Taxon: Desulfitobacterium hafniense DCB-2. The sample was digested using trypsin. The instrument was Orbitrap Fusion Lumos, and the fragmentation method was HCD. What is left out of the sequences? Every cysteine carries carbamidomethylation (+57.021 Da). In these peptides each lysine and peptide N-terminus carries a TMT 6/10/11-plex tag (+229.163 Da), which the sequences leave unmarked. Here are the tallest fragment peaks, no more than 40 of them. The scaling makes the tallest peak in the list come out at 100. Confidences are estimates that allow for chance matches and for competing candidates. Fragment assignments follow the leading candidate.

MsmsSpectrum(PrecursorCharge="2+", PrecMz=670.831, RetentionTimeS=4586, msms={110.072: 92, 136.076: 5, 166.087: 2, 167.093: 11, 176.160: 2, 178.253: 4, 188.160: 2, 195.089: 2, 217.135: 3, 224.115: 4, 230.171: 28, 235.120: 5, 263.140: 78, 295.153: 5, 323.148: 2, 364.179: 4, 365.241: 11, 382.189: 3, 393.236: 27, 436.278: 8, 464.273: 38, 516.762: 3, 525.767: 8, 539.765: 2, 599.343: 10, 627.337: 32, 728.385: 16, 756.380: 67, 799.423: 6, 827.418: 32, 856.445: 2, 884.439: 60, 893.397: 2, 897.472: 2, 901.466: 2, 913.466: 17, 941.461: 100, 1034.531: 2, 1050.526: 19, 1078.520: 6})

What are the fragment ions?
110.072 imm(H); 136.076 imm(Y); 166.087 y1+; 167.093 internal-GH-CO; 195.089 internal-GH; 230.171 cleaved tag; 235.120 internal-HP; 263.140 y2+; 323.148 internal-AGGH; 365.241 a1+; 382.189 y3-H2O+; 393.236 b1+; 436.278 a2+; 464.273 b2+; 539.765 b8++; 599.343 a3+; 627.337 b3+; 728.385 a4+; 756.380 b4+; 799.423 a5+; 827.418 b5+; 856.445 a6+; 884.439 b6+; 913.466 a7+; 941.461 b7+; 1050.526 a8+; 1078.520 b8+

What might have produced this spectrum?
  YAYEAGGHPF, very high